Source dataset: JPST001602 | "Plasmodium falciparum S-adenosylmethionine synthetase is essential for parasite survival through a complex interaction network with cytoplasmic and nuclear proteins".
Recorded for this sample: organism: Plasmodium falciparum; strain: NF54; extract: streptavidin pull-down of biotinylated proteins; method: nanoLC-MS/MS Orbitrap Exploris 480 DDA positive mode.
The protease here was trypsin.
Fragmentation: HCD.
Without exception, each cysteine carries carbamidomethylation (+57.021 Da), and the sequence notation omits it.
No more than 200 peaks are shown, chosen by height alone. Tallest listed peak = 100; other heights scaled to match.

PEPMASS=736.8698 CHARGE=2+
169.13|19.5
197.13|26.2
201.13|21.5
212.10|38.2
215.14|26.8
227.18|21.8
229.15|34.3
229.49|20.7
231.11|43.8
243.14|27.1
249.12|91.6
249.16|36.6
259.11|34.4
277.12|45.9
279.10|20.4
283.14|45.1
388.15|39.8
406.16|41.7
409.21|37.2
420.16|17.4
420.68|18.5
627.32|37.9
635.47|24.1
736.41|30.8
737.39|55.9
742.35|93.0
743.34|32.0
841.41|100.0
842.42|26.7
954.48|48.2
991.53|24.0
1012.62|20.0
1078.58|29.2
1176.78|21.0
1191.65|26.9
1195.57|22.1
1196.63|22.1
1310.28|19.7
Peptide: EFEIIVN(deam)AFFDK, 99%
Chemical formula: C71H101N13O21 | Error: +1.1 ppm | Cleavages seen: 7 of 11 | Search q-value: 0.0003 | Observed mass: 1471.725 Da
Matched peaks: 409.21 [y3] | 627.32 [y5] | 742.35 [y6] | 841.41 [y7] | 954.48 [y8] | 1196.63 [y10] | 277.12 [b2] | 406.16 [b3] | 259.11 [b2-H2O] | 388.15 [b3-H2O] | 249.12 [a2] | 215.14 [int EI-CO] | 227.18 [int II] | 243.14 [int EI]